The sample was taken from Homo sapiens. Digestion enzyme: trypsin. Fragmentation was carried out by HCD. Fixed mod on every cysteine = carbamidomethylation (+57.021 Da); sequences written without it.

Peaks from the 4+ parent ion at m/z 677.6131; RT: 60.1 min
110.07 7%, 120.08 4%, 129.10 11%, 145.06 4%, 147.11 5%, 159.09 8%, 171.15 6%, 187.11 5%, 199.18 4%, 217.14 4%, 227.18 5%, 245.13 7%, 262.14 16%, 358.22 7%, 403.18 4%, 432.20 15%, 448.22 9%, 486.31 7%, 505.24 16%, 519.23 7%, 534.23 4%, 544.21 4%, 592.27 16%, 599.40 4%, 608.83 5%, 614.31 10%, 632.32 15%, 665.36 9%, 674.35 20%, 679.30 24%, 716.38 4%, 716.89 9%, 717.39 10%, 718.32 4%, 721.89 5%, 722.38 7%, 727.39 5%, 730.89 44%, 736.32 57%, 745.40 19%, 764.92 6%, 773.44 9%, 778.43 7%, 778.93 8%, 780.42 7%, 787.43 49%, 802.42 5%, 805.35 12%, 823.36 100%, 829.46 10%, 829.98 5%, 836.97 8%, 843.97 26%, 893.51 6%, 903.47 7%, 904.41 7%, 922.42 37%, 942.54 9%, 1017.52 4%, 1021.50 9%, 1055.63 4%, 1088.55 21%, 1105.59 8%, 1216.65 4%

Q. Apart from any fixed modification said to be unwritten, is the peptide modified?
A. No, none.

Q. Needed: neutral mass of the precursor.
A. 2706.423 Da; that is (m/z − 1.00728) times 4.

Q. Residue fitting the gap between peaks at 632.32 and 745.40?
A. A difference of 113.08 is observed; it matches leucine or isoleucine (L/I), residue mass 113.08.

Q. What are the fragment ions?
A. [(823.36, "y8"), (736.32, "y7"), (787.43, "b14²⁺"), (730.89, "b13²⁺"), (922.42, "y9"), (843.97, "b15²⁺"), (679.30, "y6"), (1088.55, "b10"), (674.35, "b12²⁺"), (745.40, "b6"), (262.14, "y2"), (592.27, "y5"), (505.24, "y4"), (432.20, "b3"), (632.32, "b5"), (805.35, "y8-H2O"), (129.10, "y1-H2O"), (614.31, "b5-H2O"), (1021.50, "y10"), (448.22, "y3"), (159.09, "Imm-W"), (778.93, "b14-H2O²⁺+i"), (486.31, "int. KMLI"), (903.47, "b8"), (110.07, "Imm-H"), (245.13, "int. ML"), (904.41, "y9-H2O"), (722.38, "b13-NH3²⁺"), (778.43, "b14-H2O²⁺"), (358.22, "int. MLI"), (519.23, "b4"), (893.51, "b16²⁺"), (147.11, "y1"), (187.11, "int. VS"), (802.42, "b7"), (727.39, "b6-H2O"), (608.83, "b11²⁺"), (227.18, "int. LL"), (718.32, "y7-H2O"), (120.08, "Imm-F"), (1017.52, "b9"), (1216.65, "b11"), (145.06, "int. SG"), (403.18, "y8-H2O²⁺"), (217.14, "int. ML-CO"), (199.18, "int. LL-CO")]

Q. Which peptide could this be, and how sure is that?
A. FFHSLLGTNAKMLIIVVSGSSGWDK [0.99]

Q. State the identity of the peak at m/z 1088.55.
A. m/z 1088.55: b10, the first 10 residues (FFHSLLGTNA), charge 1+.

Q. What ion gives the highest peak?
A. The peak at m/z 823.36 is assigned to y8, which represents the last 8 residues (SGSSGWDK), charge 1+.

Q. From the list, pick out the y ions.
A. y1, y2, y3, y4, y5, y6, y7, y8, y9 and y10.